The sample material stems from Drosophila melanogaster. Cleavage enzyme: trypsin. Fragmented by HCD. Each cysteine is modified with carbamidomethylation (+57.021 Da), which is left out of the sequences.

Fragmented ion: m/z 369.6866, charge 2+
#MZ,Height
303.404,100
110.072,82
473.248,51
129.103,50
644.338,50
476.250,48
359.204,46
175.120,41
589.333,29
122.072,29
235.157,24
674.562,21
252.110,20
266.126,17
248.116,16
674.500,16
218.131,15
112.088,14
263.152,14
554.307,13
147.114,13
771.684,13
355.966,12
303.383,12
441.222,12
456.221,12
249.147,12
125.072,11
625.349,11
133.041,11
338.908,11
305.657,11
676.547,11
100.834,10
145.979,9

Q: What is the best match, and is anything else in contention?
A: GAHNPSR - almost certain, 98%

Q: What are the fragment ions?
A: 175.120 y1 | 359.204 y3 | 473.248 y4 | 305.657 y5²⁺ | 266.126 b3 | 456.221 y4-NH3 | 248.116 b3-H2O | 110.072 imm. H | 112.088 imm. R-NH3

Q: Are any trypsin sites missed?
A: None.

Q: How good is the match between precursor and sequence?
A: m/z (calc) = 369.6857; error = +2.4 ppm.